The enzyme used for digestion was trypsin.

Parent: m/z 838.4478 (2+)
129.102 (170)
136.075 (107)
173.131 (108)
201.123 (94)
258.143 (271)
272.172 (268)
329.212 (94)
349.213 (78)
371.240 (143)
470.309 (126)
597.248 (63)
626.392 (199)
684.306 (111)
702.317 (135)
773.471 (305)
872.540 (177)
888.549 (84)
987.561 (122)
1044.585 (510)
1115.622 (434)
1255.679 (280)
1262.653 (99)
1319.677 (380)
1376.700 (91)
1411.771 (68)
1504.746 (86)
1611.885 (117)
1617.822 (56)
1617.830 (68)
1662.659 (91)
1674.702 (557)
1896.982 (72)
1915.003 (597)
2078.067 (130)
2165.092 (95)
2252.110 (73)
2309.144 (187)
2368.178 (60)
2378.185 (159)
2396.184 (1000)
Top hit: SLGVGM[Oxidation]AGDVFGVVVPR
Est. probability: 99%
Other possibilities: -
Elemental formula: C74H122N20O22S
Theoretical neutral mass: 1674.8763 Da
Mass error: +2.8 ppm
Intensity explained: 46%
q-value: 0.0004
Neutral mass: 1674.881 Da
Residues the ladder does not order: S1-L2, G12-V13, P16-R17
Peaks accounted for:
272.17	y2
371.24	y3
470.31	y4
626.39	y6
773.47	y7
872.54	y8
987.56	y9
1044.59	y10
1115.62	y11
1262.65	y12
1319.68	y13
201.12	b2
258.14	b3
1255.68	y13-CH4SO
1411.77	y15-CH4SO
173.13	a2